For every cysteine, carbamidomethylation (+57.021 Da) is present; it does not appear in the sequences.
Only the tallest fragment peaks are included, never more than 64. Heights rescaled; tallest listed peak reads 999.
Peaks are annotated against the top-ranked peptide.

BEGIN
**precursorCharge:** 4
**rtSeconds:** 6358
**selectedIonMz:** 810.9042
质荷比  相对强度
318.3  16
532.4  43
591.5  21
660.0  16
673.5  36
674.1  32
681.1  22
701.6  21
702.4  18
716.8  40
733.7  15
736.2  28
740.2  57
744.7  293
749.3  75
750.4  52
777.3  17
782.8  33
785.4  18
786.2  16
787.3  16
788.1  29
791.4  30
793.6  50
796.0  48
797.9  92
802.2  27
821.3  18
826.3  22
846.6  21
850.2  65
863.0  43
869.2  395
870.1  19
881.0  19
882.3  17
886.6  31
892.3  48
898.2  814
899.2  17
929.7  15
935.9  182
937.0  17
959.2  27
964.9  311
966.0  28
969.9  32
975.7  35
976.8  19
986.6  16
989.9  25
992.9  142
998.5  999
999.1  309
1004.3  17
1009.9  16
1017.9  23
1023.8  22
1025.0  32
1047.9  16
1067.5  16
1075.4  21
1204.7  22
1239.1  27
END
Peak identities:
998.5	y28+++
898.2	y25+++
869.2	y24+++
964.9	y27+++
935.9	y26+++
975.7	y8
1025.0	y18++
1204.7	y10
681.1	y12++
846.6	y7
976.8	y8 isotope
First choice: TFTSLSGANDVVAHELTHGVTQETANLEYK[Label:13C(6)15N(2)] (99%)
PTMs: a heavy SILAC label on K30 | Calculated monoisotopic mass: 3239.5826 Da | Precursor error: +1.6 ppm | Intensity explained: 56% | Bonds covered: 10 of 29 | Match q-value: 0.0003 | Stretches of unproven order: T1-F2, G7-V12, A13-H18, G19-V20, T21-Q22, T24-K30

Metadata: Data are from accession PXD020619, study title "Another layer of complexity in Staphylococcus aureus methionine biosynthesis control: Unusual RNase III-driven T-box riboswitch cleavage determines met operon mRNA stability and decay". Derived from Staphylococcus aureus subsp. aureus str. Newman. Enzymatic digestion was performed using trypsin. Precursor fragmentation: CID. Fragments were measured at unit resolution, so match them within 0.5 m/z.